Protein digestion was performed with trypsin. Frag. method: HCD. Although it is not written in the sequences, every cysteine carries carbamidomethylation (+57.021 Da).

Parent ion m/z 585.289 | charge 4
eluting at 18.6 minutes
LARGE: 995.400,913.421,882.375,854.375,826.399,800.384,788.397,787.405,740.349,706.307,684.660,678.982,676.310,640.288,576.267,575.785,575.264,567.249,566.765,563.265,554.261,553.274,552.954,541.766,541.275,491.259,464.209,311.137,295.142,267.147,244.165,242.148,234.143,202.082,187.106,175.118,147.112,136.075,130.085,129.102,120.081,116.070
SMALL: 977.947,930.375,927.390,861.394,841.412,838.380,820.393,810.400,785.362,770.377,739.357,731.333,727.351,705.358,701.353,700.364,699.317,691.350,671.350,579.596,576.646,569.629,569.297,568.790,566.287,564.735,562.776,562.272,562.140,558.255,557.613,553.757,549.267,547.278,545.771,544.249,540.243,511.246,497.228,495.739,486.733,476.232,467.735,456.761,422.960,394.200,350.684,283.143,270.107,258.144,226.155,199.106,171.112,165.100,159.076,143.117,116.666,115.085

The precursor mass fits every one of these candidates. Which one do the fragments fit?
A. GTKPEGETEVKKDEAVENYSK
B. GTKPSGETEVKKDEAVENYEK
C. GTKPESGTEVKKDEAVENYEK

Result: A, GTKPEGETEVKKDEAVENYSK. How many b and y ions match? 16 for A, 7 for B and 7 for C.

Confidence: 0.99
Ion assignments:
* 129.102 = y1-H2O
* 130.085 = y1-NH3
* 136.075 = immonium Y
* 147.112 = y1
* 159.076 = b2
* 199.106 = y3^2+
* 234.143 = y2
* 511.246 = y4
* 545.771 = y19^4+
* 547.278 = y14^3+
* 640.288 = y5
* 684.660 = y18^3+
* 691.350 = b13-H2O^2+
* 699.317 = b7
* 700.364 = b13^2+
* 705.358 = y12^2+
* 727.351 = y19^3+
* 731.333 = b20^3+
* 739.357 = y6
* 800.384 = b8
* 810.400 = y7
* 820.393 = y14^2+
* 841.412 = b16-NH3^2+
* 913.421 = y16^2+
* 977.947 = y17^2+